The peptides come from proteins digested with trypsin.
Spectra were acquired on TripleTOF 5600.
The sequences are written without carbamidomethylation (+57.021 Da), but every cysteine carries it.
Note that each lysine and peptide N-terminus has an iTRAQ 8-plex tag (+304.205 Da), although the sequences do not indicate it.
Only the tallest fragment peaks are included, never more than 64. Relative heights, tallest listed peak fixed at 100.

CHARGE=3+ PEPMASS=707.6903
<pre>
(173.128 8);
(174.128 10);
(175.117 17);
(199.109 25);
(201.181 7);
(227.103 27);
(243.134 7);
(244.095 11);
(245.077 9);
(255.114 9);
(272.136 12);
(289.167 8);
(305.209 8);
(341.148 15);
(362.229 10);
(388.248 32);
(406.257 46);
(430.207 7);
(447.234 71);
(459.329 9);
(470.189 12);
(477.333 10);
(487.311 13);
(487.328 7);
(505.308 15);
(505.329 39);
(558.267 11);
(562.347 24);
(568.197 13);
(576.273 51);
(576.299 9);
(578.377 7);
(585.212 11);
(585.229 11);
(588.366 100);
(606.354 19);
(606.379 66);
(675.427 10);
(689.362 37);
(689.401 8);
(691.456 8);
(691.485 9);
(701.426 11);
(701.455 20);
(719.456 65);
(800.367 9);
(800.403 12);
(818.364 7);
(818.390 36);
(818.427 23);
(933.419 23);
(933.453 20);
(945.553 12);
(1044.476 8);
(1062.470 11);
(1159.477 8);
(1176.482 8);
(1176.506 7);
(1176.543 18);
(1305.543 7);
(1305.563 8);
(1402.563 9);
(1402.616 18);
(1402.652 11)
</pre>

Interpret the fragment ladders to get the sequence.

The precursor has m/z 707.6903 and charge 3+, which gives a neutral mass of 2120.049 Da.

y series, read from the C-terminus, starting from water plus a proton (19.018):
y1 175.117: +156.099 = R
y2 289.167: +114.050 = N
y4 447.234: +158.067 = a gap that may be A + S, or G + T (this step gives no order)
y5 576.273: +129.039 = E
y6 689.362: +113.089 = L/I
y7 818.390: +129.028 = E
y8 933.419: +115.029 = D
y9 1062.470: +129.051 = E
y10 1176.506: +114.036 = N
y11 1305.563: +129.057 = E
y12 1402.616: +97.053 = P
Subtracting the last y ion from MH+: 718.44 = an unassigned stretch

b series, reading in from the N-terminus, initial value a proton (1.007):
b1 406.257: +405.250 = T with the terminal +304.21
b2 505.329: +99.072 = V
b3 606.379: +101.050 = T
b4 719.456: +113.077 = L/I
b6 945.553: +226.097 = a gap that may be E + P (this step gives no order)

So far the sequence reads TVTLPENEDELE[158.067 Da]NR, with masses in place of the unread parts. Leu and Ile weigh the same, so both are written L.

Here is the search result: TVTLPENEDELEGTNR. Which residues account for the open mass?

- GT: calculated 158.069, observed 158.067
The whole peptide comes to 2120.054 Da, against 2120.049 measured.

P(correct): 0.99
Peaks accounted for:
y1: 175.12
PE-CO internal: 199.11
PE internal: 227.10
EL internal: 243.13
EN internal: 244.10
ED internal: 245.08
y2-NH3: 272.14
y2: 289.17
PEN internal: 341.15
b1: 406.26
y4-NH3: 430.21
y4: 447.23
PENE internal: 470.19
a2: 477.33
b2-H2O: 487.31
b2: 505.33
y5-H2O: 558.27
y5: 576.27
a3: 578.38
PENED internal: 585.21
b3-H2O: 588.37
b3: 606.38
y6: 689.36
b4-H2O: 701.46
b4: 719.46
y14-NH3 2+: 800.37
y7-H2O: 800.40
y7: 818.39
y8: 933.42
b6: 945.55
y9-H2O: 1044.48
y9: 1062.47
y10-NH3: 1159.48
y10: 1176.51
y11: 1305.56
y12: 1402.62